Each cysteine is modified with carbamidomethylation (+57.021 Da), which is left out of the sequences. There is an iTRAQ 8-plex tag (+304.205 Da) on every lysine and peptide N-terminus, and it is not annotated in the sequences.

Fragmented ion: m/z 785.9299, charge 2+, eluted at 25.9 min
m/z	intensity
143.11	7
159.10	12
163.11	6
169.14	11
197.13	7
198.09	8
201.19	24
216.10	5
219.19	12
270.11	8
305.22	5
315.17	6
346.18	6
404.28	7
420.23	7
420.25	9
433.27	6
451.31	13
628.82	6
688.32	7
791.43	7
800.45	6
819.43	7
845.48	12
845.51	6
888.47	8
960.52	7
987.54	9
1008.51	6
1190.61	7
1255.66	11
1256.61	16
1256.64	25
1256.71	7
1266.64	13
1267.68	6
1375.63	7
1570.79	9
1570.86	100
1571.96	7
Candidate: DVWNMGLK [probable]
PTMs: only the fixed ones
Error: -22.0 ppm
Explained intensity: 8%
Cleavages seen: 3 of 7
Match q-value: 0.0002
Precursor neutral mass: 1569.845 Da
Peak identities: b1 = 420.23; y1 = 451.31; a4 = 791.43; b4 = 819.43

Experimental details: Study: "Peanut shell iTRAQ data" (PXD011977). Biological source: Arachis hypogaea. Conditions of this sample: run type: fraction series; material: shell; extract: high-pH reversed-phase peptide fraction; itraq channels: mixed treatment conditions. enzyme=trypsin. Note that the instrument was TripleTOF 5600.